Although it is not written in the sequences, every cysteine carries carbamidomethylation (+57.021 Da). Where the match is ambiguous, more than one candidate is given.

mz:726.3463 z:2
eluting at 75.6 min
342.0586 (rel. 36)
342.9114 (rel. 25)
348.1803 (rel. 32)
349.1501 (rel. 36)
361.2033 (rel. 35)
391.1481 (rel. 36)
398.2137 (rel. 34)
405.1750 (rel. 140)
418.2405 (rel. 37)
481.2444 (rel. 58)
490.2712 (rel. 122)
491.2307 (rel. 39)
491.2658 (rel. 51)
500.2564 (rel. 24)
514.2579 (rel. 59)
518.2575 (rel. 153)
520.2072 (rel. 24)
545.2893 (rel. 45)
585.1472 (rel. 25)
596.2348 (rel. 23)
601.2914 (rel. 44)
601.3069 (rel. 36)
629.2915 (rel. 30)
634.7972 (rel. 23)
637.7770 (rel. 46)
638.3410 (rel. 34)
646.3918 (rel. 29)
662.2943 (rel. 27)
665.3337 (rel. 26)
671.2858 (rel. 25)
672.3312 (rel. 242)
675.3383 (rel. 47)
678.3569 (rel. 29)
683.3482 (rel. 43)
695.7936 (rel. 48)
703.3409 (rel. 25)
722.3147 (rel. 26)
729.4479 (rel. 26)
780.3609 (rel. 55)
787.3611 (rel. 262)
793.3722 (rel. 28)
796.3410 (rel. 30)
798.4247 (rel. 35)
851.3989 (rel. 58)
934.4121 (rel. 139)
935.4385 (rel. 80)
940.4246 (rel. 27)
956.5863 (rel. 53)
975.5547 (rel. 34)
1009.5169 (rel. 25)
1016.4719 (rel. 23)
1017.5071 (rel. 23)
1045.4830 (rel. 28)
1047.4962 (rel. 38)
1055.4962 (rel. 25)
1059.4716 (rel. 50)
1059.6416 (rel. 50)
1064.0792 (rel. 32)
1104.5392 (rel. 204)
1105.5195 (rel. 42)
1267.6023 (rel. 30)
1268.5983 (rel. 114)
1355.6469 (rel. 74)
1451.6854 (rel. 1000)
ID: PSYGLFDAGFSYK
Assignment confidence: 99%
Modified residues: none
Calculated mass: 1450.6769 Da
Share of listed intensity explained: 57%
Cleavages seen: 8 of 12
Cleavage: one end was not made by the enzyme
Order not fixed by the main ion series: P1-S2, G9-F10, S11-K13
Peak annotations:
mz,ion
601.2914,y(5)+
672.3312,y(6)+
787.3611,y(7)+
934.4121,y(8)+
1047.4962,y(9)+
1104.5392,y(10)+
1267.6023,y(11)+
405.1750,b(4)+
518.2575,b(5)+
665.3337,b(6)+
780.3609,b(7)+
851.3989,b(8)+
1055.4962,b(10)+
500.2564,b(5)-H2O+
1451.6854,p+
481.2444,int(YGLF)

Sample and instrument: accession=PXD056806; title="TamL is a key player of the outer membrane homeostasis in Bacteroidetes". The sample is from Flavobacterium johnsoniae. Sample conditions: medium: CYE medium. Proteins were subjected to digestion with trypsin. Instrument for these spectra: timsTOF Pro.